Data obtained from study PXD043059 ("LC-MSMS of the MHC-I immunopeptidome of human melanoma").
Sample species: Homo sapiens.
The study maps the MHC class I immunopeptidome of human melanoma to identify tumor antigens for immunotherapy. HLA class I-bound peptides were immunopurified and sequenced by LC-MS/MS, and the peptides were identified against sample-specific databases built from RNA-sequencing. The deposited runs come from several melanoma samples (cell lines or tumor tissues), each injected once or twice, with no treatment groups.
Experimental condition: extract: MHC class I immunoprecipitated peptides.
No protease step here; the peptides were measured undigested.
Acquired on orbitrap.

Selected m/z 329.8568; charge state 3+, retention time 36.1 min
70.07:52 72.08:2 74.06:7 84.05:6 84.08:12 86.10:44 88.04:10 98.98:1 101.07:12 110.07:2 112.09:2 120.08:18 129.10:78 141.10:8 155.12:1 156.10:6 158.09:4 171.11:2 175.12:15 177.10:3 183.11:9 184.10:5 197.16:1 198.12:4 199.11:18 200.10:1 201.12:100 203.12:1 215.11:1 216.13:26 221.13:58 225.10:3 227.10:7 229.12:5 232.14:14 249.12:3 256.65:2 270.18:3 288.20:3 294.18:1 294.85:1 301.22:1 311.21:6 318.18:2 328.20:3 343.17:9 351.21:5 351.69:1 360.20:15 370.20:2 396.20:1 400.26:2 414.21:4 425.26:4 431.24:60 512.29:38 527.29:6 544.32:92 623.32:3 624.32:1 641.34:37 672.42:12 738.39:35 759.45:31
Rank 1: DLSKIAQGR
Match confidence: firm
Close rivals: none found
Mods: none
Intensity explained: 53%
Bonds covered: 7 of 8
Observed mass: 986.549 Da
Fragment ions: immonium Q-NH3 = 84.05; immonium K-NH3 = 84.08; immonium L/I = 86.10; a1 = 88.04; immonium Q = 101.07; immonium R-NH3 = 112.09; y1-NH3 = 158.09; y1 = 175.12; internal-SK-H2O = 198.12; internal-AQ = 200.10; a2 = 201.12; y2-NH3 = 215.11; internal-SK = 216.13; b2 = 229.12; y2 = 232.14; y6-NH3++ = 328.20; y3-NH3 = 343.17; y3 = 360.20; internal-SKIA = 400.26; y4-NH3 = 414.21; y4 = 431.24; y5-NH3 = 527.29; y5 = 544.32; y6 = 672.42; y7 = 759.45